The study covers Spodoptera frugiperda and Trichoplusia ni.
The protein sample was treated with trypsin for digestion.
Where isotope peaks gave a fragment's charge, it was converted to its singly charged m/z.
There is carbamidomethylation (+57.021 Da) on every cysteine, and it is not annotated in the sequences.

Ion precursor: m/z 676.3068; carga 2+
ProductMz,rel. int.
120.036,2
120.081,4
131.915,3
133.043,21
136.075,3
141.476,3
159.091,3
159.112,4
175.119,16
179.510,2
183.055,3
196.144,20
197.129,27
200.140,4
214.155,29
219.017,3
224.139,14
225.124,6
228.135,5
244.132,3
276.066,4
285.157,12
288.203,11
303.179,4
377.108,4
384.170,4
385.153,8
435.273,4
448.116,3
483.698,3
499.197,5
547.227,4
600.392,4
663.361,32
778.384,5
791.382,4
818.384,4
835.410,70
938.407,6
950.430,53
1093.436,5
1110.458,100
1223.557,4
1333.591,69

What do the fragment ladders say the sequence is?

Precursor m/z 676.3068, charge 2+, neutral mass 1350.599 Da.

For the y series, read from the C-terminus and start from water plus a proton (19.018):
y1 175.119: +156.101 = R
y2 288.203: +113.084 = L/I
y3 435.273: +147.070 = F
y5 663.361: +228.088 = perhaps M + P, or N + N (order unknown)
y6 778.384: +115.023 = D
y7 835.410: +57.026 = G
y8 950.430: +115.020 = D
y9 1110.458: +160.028 = C(+57.02)
y10 1223.557: +113.099 = L/I
Gap from the last y ion to MH+: 128.05 = Q

These steps get as far as QLCDGD<228.088>FLR, leaving the gaps open. L is written for L/I.

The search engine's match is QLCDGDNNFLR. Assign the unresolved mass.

228.088: NN, 228.086 by calculation
Whole peptide: calculated 1350.599 Da, measured 1350.599.

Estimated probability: 0.99
Ion assignments: 1110.458 y9+ | 835.410 y7+ | 950.430 y8+ | 663.361 y5+ | 214.155 a2+ | 133.043 imm C(cam) | 175.119 y1+ | 224.139 b2-H2O+ | 288.203 y2+ | 385.153 b3-NH3+ | 225.124 b2-NH3+ | 499.197 b4-H2O+ | 778.384 y6+ | 1093.436 y9-NH3+ | 120.081 imm F | 1223.557 y10+ | 547.227 y9-NH3++ | 384.170 b3-H2O+ | 818.384 y7-NH3+ | 276.066 CD internal | 435.273 y3+ | 448.116 CDGD internal